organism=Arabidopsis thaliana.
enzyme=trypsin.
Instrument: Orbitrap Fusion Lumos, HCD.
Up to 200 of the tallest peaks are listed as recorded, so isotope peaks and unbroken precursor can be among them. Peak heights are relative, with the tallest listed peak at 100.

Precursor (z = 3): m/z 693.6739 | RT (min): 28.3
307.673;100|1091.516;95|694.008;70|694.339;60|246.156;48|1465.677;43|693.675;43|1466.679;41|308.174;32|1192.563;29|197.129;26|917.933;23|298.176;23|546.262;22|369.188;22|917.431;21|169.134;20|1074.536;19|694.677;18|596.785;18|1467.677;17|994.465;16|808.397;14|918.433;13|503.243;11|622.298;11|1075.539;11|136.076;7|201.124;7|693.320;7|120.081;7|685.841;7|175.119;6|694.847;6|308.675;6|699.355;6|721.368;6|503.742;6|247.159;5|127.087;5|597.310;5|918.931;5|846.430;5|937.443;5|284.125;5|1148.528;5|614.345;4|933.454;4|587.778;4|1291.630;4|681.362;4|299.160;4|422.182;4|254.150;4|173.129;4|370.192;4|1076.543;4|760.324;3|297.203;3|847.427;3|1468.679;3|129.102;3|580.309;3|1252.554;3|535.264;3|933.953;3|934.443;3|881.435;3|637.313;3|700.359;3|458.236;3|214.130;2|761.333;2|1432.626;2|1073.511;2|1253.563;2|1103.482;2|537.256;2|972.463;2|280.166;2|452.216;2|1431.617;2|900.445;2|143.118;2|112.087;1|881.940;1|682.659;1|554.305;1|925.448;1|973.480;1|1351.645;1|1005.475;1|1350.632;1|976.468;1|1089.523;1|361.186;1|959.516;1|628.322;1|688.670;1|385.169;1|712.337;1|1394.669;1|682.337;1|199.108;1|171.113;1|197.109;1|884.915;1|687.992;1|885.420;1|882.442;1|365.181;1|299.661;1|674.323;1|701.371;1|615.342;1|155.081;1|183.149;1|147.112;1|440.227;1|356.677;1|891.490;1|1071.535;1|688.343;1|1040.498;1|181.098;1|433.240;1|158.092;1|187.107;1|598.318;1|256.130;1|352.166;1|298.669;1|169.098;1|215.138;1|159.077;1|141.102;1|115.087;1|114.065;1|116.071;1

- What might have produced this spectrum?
  [Carbamidomethyl]-RPPGYAFLDFEDPRDAR (highly likely)

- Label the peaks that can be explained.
  175.119	y1
246.156	y2
361.186	y3
181.098	y3^2
614.345	y5
307.673	y5^2
365.181	y6^2
1005.475	y8
503.243	y8^2
884.915	y15^2
933.454	y16^2
214.130	b1
628.322	b5
699.355	b6
846.430	b7
959.516	b8
1074.536	b9
1350.632	b11
1465.677	b12
917.431	b15^2
158.092	y1-NH3
597.310	y5-NH3
298.669	y5-H2O^2
299.160	y5-NH3^2
712.337	y6-NH3
356.677	y6-NH3^2
1103.482	y9-NH3
682.337	b6-NH3
687.992	precursor-NH3^3
693.675	precursor^3
127.087	int PG-CO
155.081	int PG
369.188	int DPR
440.227	int PRDA
112.087	immonium R-NH3
120.081	immonium F
136.076	immonium Y
247.159	y2 13C
299.661	y5-NH3^2 13C
308.174	y5^2 13C
308.675	y5^2 13C2
370.192	int DPR 13C
503.742	y8^2 13C
598.318	y5-NH3 13C
694.008	precursor^3 13C
694.339	precursor^3 13C2
694.677	precursor^3 13C3
700.359	b6 13C
847.427	b7 13C
885.420	y15^2 13C
917.933	b15^2 13C
918.433	b15^2 13C2
918.931	b15^2 13C3
933.953	y16^2 13C
1075.539	b9 13C
1076.543	b9 13C2
1351.645	b11 13C
1466.679	b12 13C
1467.677	b12 13C2
1468.679	b12 13C3